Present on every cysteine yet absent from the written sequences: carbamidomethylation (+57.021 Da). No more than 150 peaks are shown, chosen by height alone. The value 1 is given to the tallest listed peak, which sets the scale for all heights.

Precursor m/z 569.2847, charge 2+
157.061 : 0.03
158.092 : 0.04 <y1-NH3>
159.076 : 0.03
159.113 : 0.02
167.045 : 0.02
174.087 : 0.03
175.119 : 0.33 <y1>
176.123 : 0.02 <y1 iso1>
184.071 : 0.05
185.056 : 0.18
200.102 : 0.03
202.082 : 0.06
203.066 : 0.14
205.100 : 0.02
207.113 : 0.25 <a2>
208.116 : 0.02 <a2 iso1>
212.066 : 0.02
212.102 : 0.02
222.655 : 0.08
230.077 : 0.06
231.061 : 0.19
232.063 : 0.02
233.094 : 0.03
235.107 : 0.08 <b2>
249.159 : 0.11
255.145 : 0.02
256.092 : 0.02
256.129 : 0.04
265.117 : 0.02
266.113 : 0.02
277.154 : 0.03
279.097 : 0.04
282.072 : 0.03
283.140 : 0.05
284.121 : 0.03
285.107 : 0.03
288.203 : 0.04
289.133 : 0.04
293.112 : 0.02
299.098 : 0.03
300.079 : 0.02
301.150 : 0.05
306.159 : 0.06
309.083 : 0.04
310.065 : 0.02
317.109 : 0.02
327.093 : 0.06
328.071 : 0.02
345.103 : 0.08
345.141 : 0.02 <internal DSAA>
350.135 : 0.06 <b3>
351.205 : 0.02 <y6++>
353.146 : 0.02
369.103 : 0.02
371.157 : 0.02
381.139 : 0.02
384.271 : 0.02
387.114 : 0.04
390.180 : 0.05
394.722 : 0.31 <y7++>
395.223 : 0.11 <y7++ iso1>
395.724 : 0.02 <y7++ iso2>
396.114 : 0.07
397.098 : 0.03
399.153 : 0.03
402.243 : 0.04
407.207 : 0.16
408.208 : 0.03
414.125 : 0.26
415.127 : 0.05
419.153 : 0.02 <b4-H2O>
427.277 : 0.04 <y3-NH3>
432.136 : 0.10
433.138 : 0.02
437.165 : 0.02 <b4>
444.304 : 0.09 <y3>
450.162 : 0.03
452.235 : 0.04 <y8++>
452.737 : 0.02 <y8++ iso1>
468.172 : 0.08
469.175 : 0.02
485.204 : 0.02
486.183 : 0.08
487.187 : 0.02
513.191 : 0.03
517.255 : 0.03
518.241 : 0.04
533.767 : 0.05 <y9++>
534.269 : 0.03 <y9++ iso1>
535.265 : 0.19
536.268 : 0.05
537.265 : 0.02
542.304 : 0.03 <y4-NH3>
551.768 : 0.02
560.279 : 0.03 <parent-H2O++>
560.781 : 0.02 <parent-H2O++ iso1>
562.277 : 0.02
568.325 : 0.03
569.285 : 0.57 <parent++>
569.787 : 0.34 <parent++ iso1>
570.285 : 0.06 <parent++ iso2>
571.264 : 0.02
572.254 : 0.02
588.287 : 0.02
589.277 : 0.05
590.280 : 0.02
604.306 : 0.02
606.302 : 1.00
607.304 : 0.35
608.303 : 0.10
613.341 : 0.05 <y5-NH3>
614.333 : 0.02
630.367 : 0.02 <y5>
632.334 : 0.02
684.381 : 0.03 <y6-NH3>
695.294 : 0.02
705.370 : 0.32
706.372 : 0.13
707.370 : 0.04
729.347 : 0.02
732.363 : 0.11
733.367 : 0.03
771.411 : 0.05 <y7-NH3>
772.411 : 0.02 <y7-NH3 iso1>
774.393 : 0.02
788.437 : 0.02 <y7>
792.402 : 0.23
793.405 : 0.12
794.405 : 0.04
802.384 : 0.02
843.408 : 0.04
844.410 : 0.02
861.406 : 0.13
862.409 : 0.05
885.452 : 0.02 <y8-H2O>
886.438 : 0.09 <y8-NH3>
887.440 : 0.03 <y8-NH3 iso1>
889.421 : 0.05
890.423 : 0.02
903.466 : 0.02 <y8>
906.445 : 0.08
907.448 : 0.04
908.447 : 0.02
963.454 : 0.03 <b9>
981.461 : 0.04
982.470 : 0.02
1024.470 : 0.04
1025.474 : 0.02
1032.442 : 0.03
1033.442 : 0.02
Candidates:
1. AYDSAADLRR (very strong)
Modified residues: none
Molecular formula: C47H76N16O17
Calculated mass: 1136.5574 Da
Precursor mass error: -2.3 ppm
Bond coverage: 7 of 9
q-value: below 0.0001
Taxon: Ruegeria pomeroyi
Precursor neutral mass: 1136.555 Da
Apparently also in the isolation window: DDNSVAQTMR (2+), giving b2 231.06, y2 306.16, b3 345.10, y3 407.21, b4 432.14, y4 535.27, y5 606.30, y6 705.37, y7 792.40, y8 906.45

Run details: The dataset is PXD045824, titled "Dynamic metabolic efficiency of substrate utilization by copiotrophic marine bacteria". Species in the dataset: Alteromonas macleodii and Ruegeria pomeroyi DSS-3. Experimental condition: strain: DSS-3; material: cells; medium: glucose + acetate. Enzymatic digestion was performed using trypsin. Instrument of acquisition: Orbitrap Fusion.